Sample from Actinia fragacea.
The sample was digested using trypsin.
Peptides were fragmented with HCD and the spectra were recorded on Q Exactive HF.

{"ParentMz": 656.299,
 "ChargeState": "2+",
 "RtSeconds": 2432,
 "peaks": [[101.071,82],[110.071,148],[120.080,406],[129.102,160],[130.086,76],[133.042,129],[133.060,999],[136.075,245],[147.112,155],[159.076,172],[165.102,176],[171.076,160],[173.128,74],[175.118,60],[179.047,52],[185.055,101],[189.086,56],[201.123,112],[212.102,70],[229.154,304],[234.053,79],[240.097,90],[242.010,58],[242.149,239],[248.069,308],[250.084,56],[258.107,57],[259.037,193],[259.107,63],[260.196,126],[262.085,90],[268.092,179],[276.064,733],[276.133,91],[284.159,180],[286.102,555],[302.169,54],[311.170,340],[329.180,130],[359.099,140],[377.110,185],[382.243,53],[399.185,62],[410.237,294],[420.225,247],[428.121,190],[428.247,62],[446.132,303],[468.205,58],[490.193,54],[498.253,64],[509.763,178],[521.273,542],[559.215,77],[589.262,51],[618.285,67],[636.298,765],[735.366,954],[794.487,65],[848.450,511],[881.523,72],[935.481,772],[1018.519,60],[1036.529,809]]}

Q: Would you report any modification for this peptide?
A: Yes, the peptide is modified: carbamidomethylation on C2 and carbamidomethylation on C9.

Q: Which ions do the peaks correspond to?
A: 147.112: y1 +K | 260.196: y2 +L | 420.225: y3 +C(cam) | 521.273: y4 +T | 636.298: y5 +D | 735.366: y6 +V | 848.450: y7 +L | 935.481: y8 +S | 1036.529: y9 +T | 276.064: b2 +DC(cam) | 377.110: b3 +T | 129.102: y1-H2O | 130.086: y1-NH3 | 618.285: y5-H2O | 1018.519: y9-H2O | 509.763: y9-H2O++ | 359.099: b3-H2O | 446.132: b4-H2O | 559.215: b5-H2O | 248.069: a2 | 171.076: int. TS-H2O | 173.128: int. SL-CO | 189.086: int. TS | 201.123: int. SL | 262.085: int. C(cam)T | 284.159: int. TSL-H2O | 302.169: int. TSL | 490.193: int. DTC(cam)L | 133.042: imm. C(cam)

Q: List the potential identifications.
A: DC(cam)TSLVDTC(cam)LK
P(correct): 0.99

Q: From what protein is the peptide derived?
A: CD59 glycoprotein-like (LOC116291007, A0A6P8HMV9, Actinia tenebrosa), residues 39 to 49.

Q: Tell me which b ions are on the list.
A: b2 and b3.

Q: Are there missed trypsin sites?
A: No missed cleavages.